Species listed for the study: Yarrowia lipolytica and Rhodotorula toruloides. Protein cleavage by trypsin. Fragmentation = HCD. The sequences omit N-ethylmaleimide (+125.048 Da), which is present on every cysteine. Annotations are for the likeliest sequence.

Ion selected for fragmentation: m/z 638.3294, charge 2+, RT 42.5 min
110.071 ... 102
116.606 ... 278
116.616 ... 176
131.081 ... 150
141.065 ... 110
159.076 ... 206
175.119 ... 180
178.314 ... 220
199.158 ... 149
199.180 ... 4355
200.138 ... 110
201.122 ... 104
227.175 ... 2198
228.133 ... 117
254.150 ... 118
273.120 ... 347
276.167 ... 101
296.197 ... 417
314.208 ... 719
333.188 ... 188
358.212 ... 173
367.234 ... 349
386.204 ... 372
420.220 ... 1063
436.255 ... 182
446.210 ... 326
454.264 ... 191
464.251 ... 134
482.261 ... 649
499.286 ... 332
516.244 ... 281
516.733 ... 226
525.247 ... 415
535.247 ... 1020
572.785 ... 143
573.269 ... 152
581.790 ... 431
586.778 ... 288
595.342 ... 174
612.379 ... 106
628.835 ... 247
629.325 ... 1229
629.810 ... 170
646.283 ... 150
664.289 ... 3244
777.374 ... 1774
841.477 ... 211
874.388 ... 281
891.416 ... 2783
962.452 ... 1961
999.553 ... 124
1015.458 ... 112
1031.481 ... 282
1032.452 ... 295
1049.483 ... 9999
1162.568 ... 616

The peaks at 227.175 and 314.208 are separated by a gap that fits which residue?
A residue mass of 87.032, that of serine (S), matches the observed gap of 87.033.

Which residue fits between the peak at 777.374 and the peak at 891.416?
For a gap of 114.042, the match is asparagine (N), with residue mass 114.043.

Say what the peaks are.
175.119 y1 +R
276.167 y2 +T
333.188 y3 +G
420.220 y4 +S
535.247 y5 +D
664.289 y6 +E
777.374 y7 +L
891.416 y8 +N
446.210 y8++
962.452 y9 +A
1049.483 y10 +S
525.247 y10++
1162.568 y11 +L
581.790 y11++
227.175 b2 +LL
314.208 b3 +S
499.286 b5 +AN
646.283 y6-H2O
874.388 y8-NH3
1031.481 y10-H2O
1032.452 y10-NH3
516.244 y10-H2O++
516.733 y10-NH3++
572.785 y11-H2O++
573.269 y11-NH3++
296.197 b3-H2O
367.234 b4-H2O
482.261 b5-NH3
595.342 b6-NH3
199.180 a2
629.325 precursor-H2O++
629.810 precursor-NH3++
131.081 internal SA-CO
141.065 internal SA-H2O
159.076 internal SA
200.138 internal NL-CO
201.122 internal LS
228.133 internal NL
273.120 internal SAN
386.204 internal LSAN

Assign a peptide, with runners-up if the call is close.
{"LLSANLEDSGTR": "very strong, 99%"}